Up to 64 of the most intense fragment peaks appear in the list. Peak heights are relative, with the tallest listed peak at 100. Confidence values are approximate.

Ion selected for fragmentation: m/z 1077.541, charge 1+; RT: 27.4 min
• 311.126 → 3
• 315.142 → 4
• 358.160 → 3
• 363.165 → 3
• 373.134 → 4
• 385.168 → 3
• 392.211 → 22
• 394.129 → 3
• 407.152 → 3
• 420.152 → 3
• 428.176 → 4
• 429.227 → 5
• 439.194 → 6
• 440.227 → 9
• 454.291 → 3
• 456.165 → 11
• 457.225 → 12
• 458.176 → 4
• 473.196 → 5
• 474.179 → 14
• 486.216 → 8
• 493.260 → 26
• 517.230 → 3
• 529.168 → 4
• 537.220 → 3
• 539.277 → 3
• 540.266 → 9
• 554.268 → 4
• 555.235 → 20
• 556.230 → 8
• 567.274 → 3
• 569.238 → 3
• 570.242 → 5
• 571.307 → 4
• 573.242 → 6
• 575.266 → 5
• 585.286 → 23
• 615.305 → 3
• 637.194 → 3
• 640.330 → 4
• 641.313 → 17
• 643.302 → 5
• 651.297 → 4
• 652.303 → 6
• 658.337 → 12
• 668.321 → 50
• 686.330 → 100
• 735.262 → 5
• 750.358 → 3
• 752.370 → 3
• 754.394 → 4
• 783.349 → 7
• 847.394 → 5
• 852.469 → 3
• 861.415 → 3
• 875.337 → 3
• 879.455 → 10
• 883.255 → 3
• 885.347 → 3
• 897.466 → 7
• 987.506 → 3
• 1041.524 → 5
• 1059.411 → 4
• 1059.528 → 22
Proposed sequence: VIDEQTPLY 99%
Modified residues: none | Explained intensity: 55% | Bond coverage: 4 of 8 | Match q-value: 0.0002 | Source protein: Protocadherin Fat 1 (FAT1, Q14517) | Position in protein: 4405-4413 | Taxon: Homo sapiens | Precursor neutral mass: 1076.534 Da
Fragment ions: int IDE = 358.16 | int DEQ = 373.13 | y3 = 392.21 | a4 = 429.23 | b4 = 457.23 | int DEQT = 474.18 | int IDEQ = 486.22 | y4 = 493.26 | b5-18 = 567.27 | b5 = 585.29 | a6 = 658.34 | b6-18 = 668.32 | b6 = 686.33 | y6 = 750.36 | prec-18 = 1059.53

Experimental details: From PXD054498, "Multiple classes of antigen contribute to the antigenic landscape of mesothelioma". In terms of species, the sample is from Homo sapiens. Conditions of this sample: material: pleural effusion cells; clinical group: epithelioid malignant pleural mesothelioma; extract: HLA class I peptides (W6/32 immunoprecipitation). The peptides went into the measurement without being digested by a protease. Instrument for these spectra: Bruker Daltonics timsTOF series.